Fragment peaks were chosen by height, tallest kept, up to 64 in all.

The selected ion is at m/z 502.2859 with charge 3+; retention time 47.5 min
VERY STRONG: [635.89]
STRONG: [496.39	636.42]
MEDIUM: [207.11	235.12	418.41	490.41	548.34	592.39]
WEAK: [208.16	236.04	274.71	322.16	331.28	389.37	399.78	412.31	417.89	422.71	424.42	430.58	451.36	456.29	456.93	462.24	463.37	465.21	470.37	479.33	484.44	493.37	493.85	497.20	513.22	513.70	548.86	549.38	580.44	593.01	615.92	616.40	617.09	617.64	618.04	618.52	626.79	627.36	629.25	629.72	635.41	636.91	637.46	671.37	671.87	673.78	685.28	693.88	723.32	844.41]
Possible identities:
  YASSANLHLPK[TMTpro], probability 99%
Calculated monoisotopic mass: 1503.8370 Da; Mass error: -0.8 ppm; Cleavages seen: 7 of 10; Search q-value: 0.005; Protein: Alpha-1-antiproteinase (SERPINA1, P34955); Position in protein: 302-312
Annotated peaks: 451.36 -> y1 +K[TMTpro] | 548.34 -> y2 +P | 274.71 -> y2^2+ | 331.28 -> y3^2+ +L | 548.86 -> y7^2+ | 592.39 -> y8^2+ +S | 635.89 -> y9^2+ +S | 671.37 -> y10^2+ +A | 235.12 -> b2 +YA | 322.16 -> b3 +S | 479.33 -> b9^2+ | 418.41 -> y9-H2O^3+ | 470.37 -> b9-H2O^2+ | 207.11 -> a2 | 496.39 -> p-H2O^3+

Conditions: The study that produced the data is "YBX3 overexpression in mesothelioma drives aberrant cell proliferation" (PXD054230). This sample is of Homo sapiens origin. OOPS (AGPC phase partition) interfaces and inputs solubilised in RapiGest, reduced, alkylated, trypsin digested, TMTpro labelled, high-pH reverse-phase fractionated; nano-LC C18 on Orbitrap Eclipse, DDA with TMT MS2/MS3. Sample details: material: cultured cells; mixed conditions: mesothelioma patient-derived cell lines 7T, 8T, 13T and healthy primary control cells. The protease used was trypsin. Dissociation method: CID. Fragment masses are of low resolution, good to about 0.5 m/z.